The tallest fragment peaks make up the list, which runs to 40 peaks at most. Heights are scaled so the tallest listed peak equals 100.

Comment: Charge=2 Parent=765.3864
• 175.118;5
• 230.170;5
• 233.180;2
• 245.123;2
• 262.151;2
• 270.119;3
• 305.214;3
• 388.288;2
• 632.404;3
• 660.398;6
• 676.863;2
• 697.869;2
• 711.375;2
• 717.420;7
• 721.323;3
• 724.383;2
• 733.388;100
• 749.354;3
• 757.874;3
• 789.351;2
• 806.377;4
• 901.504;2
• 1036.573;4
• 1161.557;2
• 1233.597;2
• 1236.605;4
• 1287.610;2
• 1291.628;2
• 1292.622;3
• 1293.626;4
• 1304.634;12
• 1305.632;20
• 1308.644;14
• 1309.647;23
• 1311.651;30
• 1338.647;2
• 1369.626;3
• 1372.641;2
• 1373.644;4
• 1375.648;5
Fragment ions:
mz,ion
175.118,y1 +R
262.151,y2 +S
660.398,b3 +(+42.01)-ANK(+304.21)
717.420,b4 +G
901.504,b6 +PS
245.123,y2-NH3
749.354,y7-CH4SO
806.377,y8-CH4SO
632.404,a3
733.388,p-CH4SO²⁺
305.214,tag ion
Likeliest peptide: (+42.01)-ANK(+304.21)GPSYGM(+15.99)SR
Reliability: probable, 90%
Cleavages seen: 5 of 10
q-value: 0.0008
Protein's organism: Homo sapiens
Order taken from the database: A1-K3, P5-S6, Y7-M9

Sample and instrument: Sample: Homo sapiens. Digestion of the proteins employed trypsin. MS2 spectra: HCD, acquired on Orbitrap Exploris 480.